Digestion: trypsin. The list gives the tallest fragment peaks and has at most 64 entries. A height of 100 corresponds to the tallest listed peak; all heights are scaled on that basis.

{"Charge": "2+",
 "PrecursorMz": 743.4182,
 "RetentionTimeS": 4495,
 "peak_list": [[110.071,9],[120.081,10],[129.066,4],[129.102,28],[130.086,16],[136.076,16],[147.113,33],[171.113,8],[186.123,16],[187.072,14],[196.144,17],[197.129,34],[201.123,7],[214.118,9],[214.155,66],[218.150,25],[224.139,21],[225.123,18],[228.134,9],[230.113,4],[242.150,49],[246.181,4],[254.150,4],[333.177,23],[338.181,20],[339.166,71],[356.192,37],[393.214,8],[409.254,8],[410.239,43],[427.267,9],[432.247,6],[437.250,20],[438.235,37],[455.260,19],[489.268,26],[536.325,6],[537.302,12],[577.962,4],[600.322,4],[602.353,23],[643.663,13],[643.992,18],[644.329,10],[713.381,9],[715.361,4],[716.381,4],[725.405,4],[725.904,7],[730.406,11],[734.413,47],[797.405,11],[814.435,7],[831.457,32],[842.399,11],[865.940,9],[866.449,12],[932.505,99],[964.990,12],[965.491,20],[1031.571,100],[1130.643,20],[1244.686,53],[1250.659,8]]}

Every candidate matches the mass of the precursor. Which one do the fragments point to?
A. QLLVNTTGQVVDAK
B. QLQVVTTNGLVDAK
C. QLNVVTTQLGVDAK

Option C, QLNVVTTQLGVDAK.

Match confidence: very high, 99%
Annotated peaks: 147.11 is y1; 218.15 is y2; 333.18 is y3; 432.25 is y4; 489.27 is y5; 602.35 is y6; 730.41 is y7; 831.46 is y8; 932.51 is y9; 1031.57 is y10; 1130.64 is y11; 1244.69 is y12; 242.15 is b2; 356.19 is b3; 455.26 is b4; 129.10 is y1-H2O; 130.09 is y1-NH3; 201.12 is y2-NH3; 713.38 is y7-NH3; 814.44 is y8-NH3; 224.14 is b2-H2O; 225.12 is b2-NH3; 338.18 is b3-H2O; 339.17 is b3-NH3; 437.25 is b4-H2O; 438.24 is b4-NH3; 536.33 is b5-H2O; 537.30 is b5-NH3; 214.16 is a2; 427.27 is a4; 734.41 is precursor-H2O^2; 171.11 is int LG; 186.12 is int NV-CO; 187.07 is int DA; 214.12 is int NV; 228.13 is int LN; 230.11 is int TQ